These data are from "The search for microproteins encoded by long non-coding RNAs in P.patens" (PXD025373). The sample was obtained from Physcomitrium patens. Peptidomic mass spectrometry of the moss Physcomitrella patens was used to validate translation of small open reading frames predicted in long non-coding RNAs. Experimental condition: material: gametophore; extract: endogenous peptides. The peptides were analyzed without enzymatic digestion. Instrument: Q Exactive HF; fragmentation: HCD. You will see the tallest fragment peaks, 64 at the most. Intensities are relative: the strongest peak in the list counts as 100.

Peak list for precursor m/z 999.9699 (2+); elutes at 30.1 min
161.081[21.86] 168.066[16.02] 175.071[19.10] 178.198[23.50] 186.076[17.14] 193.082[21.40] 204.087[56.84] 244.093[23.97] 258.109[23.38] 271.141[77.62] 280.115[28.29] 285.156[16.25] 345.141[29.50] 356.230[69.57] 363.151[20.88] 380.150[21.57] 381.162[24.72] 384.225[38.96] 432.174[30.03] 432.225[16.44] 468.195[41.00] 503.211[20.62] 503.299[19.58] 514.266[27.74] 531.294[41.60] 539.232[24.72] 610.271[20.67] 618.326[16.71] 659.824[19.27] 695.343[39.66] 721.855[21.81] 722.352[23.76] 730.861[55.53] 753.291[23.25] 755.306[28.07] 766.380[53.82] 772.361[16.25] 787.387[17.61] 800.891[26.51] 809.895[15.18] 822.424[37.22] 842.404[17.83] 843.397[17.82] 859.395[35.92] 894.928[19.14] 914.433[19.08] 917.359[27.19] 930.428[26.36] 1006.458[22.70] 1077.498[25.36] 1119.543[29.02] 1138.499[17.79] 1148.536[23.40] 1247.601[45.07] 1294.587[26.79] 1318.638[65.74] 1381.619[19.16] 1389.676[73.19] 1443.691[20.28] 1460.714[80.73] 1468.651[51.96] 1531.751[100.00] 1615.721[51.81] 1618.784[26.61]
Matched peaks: y2-H2O = 175.071, y2 = 193.082, internal-DQ = 244.093, b3 = 271.141, y3 = 280.115, internal-GNI = 285.156, a4 = 356.230, y4-H2O = 363.151, y4 = 381.162, b4 = 384.225, internal-GNIF = 432.225, y5 = 468.195, a5 = 503.299, b5-NH3 = 514.266, b5 = 531.294, y6 = 539.232, y7 = 610.271, b6 = 618.326, b13²⁺ = 659.824, b14²⁺ = 695.343, b15-H2O²⁺ = 721.855, b15-NH3²⁺ = 722.352, b15²⁺ = 730.861, b16²⁺ = 766.380, b17-H2O²⁺ = 800.891, b17²⁺ = 809.895, b9-NH3 = 859.395, b19-H2O²⁺ = 894.928, b11 = 1119.543, b12 = 1247.601, y14 = 1294.587, b13 = 1318.638, y15 = 1381.619, b14 = 1389.676, b15-NH3 = 1443.691, b15 = 1460.714, y16 = 1468.651, b16 = 1531.751, y17 = 1615.721, b17 = 1618.784
Peptide candidates:
  VGNIFSSGNKDQAAAASTSSS	99%
Mods: none
Monoisotopic mass: 1997.9290 Da
Mass error: -1.9 ppm
Share of listed intensity explained: 71%
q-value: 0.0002
Protein: Thioredoxin domain-containing protein (LOC112290234, A0A2K1JKV6)